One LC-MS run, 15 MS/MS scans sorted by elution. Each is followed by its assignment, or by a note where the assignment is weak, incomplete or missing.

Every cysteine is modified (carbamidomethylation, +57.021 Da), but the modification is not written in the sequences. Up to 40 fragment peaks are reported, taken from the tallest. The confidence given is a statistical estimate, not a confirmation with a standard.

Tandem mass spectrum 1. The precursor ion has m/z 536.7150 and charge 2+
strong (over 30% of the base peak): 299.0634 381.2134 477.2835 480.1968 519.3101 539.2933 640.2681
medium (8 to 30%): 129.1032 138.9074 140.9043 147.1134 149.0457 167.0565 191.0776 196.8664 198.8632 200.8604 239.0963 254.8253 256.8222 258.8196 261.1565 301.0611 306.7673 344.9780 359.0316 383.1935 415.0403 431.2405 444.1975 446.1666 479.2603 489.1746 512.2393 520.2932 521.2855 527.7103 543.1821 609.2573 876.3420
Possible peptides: unknown

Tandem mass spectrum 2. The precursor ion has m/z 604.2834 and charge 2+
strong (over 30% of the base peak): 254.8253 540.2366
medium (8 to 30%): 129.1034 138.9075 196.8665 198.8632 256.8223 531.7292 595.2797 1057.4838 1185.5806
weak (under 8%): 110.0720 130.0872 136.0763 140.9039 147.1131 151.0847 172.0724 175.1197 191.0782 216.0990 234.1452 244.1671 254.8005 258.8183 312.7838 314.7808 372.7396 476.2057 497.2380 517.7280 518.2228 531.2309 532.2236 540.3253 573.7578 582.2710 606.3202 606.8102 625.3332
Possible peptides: not identified

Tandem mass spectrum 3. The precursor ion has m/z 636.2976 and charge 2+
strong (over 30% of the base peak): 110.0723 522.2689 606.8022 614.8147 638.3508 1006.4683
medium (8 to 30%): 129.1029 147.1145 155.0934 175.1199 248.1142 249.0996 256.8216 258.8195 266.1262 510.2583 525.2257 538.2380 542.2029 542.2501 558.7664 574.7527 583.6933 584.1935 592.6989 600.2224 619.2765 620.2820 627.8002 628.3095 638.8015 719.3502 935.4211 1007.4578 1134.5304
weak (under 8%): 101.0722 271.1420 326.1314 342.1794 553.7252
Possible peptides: {"HQATDVGEQMR": "95%"}
What each peak is:
175.12  y1
620.28  y5
719.35  y6
935.42  y8
1006.47  y9
1134.53  y10
266.13  b2
558.77  y10-H2O++
248.11  b2-H2O
249.10  b2-NH3
101.07  imm(Q)
110.07  imm(H)

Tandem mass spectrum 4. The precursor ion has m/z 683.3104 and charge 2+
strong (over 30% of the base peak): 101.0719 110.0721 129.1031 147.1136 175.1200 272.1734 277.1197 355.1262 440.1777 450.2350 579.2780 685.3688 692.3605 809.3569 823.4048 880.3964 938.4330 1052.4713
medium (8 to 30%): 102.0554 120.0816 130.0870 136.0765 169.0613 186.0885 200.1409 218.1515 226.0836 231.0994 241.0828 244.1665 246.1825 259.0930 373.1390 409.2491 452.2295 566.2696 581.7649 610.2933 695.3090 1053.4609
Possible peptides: {"ANQNDMLESSTR": "99%"}
What each peak is:
175.12  y1
450.24  y4
579.28  y5
692.36  y6
823.40  y7
938.43  y8
1052.47  y9
186.09  b2
581.76  y10-H2O++
169.06  b2-NH3
101.07  imm(Q)
102.06  imm(E)
Likely also present: EENLANENNYR, 2+, precursor 683.31. Ions: b2 259.09, b3 373.14, y3 452.23, y4 566.27, y6 809.36, y7 880.40

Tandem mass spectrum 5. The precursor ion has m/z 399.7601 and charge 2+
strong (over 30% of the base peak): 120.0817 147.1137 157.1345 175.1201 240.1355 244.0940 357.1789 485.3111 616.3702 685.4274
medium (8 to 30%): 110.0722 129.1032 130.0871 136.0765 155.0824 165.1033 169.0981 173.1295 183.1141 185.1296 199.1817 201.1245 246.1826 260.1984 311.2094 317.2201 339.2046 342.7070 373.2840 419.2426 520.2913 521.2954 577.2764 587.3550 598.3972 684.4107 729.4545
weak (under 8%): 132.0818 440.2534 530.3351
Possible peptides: {"ISLPAAVK": "95%"}
What each peak is:
147.11  y1
246.18  y2
317.22  y3
485.31  y5
598.40  y6
685.43  y7
201.12  b2
129.10  y1-H2O
130.09  y1-NH3
183.11  b2-H2O
173.13  a2
240.14  PAA internal
339.20  PAAV internal

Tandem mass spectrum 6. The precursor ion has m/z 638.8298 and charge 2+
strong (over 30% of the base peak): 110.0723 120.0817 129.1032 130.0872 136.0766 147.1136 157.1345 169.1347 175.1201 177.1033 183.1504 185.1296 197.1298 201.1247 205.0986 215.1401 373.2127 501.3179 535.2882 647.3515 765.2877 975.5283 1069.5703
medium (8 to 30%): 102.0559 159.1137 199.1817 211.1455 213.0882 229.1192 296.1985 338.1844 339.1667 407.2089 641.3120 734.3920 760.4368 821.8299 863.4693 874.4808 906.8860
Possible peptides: {"EINLAEYAPEK": "30%"}
What each peak is:
147.11  y1
373.21  y3
129.10  y1-H2O
130.09  y1-NH3
339.17  b3-H2O
102.06  a1
215.14  a2
136.08  imm(Y)

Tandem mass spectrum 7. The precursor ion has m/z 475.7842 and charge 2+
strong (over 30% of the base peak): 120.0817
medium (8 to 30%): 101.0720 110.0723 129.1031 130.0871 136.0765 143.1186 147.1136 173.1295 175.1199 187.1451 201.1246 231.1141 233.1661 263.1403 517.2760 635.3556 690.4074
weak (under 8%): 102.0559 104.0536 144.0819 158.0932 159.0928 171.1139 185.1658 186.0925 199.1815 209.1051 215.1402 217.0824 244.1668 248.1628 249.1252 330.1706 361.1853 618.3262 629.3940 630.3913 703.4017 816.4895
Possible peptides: {"LFSEILTK": "25%", "TVFEIITK": "15%"}
What each peak is (best match):
147.11  y1
248.16  y2
690.41  y6
703.40  b6
129.10  y1-H2O
130.09  y1-NH3
233.17  a2
102.06  imm(E)
120.08  imm(F)

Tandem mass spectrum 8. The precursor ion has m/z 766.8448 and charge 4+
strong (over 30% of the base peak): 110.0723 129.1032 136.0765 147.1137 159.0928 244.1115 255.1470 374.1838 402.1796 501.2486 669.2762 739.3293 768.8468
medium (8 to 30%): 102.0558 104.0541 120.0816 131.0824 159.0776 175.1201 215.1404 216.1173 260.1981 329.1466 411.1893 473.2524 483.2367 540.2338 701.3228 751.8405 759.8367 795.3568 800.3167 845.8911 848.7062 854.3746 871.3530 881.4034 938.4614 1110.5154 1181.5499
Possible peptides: unidentified

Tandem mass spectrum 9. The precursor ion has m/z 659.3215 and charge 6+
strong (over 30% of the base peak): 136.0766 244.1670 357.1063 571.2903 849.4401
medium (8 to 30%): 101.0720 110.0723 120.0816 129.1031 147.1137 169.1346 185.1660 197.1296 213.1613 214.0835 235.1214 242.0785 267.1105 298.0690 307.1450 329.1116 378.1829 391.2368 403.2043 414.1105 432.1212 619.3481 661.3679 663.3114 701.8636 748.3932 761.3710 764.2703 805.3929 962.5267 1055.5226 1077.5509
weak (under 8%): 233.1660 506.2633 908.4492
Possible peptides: unidentified

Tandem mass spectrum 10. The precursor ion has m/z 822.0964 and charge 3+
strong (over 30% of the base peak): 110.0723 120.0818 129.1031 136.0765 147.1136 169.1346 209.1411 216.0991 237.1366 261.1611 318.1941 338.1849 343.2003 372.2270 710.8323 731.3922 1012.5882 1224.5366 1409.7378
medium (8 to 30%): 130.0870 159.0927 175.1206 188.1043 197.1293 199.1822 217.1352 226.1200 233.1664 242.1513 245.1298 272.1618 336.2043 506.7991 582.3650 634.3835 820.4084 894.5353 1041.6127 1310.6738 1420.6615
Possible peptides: no confident match

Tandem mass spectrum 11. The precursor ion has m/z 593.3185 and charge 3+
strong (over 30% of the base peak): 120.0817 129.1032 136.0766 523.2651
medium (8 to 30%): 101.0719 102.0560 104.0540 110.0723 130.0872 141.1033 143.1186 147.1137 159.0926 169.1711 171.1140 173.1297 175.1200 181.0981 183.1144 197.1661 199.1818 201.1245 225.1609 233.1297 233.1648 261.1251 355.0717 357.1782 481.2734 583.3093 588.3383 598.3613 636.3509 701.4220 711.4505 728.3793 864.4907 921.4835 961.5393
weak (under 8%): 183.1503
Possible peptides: no peptide assigned

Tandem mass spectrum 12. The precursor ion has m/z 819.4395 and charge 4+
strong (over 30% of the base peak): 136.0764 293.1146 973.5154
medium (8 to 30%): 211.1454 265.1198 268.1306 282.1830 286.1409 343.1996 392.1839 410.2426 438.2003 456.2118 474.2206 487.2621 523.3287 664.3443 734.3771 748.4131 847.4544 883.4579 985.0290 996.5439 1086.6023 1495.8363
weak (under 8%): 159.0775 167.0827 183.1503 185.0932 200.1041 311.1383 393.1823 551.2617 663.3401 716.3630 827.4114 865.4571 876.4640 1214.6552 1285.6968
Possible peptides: {"YEVLSAAIGTSTLPSTSTPLAQIPGATSHLYK": "90%"}
What each peak is:
876.46  y8
973.52  y9
487.26  y9++
1086.60  y10
1214.66  y11
1285.70  y12
1495.84  y14
985.03  y19++
293.11  b2
392.18  b3
663.34  b6
734.38  b7
847.45  b8
716.36  b7-H2O
265.12  a2
159.08  SA internal
167.08  PS-H2O internal
183.15  LP-CO internal
185.09  PS internal
200.10  AQ internal
211.15  LP internal
268.13  PST-H2O internal
282.18  PLA internal
286.14  PST internal
343.20  LSAA internal
410.24  PLAQ internal
474.22  PSTST internal
523.33  PLAQI internal
551.26  PGATSH internal
136.08  imm(Y)

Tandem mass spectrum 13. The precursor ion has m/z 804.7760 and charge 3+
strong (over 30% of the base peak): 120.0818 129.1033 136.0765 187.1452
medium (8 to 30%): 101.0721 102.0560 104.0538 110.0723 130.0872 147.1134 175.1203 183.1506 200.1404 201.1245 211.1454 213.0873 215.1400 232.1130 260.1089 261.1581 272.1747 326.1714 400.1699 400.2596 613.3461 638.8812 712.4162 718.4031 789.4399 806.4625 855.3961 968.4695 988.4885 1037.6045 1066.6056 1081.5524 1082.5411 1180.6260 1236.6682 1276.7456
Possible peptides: no peptide assigned

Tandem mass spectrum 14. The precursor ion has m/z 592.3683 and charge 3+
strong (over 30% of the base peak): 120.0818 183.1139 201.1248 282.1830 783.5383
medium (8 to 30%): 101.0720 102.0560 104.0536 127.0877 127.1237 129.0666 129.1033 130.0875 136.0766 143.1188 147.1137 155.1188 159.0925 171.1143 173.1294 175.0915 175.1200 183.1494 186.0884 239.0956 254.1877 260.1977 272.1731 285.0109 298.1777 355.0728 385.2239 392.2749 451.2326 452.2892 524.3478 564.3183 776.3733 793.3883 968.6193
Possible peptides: no confident match

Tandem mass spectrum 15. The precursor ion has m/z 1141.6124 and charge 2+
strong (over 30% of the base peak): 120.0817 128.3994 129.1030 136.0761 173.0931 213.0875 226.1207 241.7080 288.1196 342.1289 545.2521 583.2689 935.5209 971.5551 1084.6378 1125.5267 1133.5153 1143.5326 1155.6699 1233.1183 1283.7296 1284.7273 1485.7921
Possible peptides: no peptide assigned

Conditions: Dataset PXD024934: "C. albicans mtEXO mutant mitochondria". Taxonomy: Candida albicans. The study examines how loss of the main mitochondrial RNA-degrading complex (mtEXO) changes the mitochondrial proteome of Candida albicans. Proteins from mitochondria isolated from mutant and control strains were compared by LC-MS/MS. Sample details: material: isolated mitochondria; extract: FASP trypsin digest. Cleaved with trypsin. Measured on LTQ Orbitrap Elite (HCD).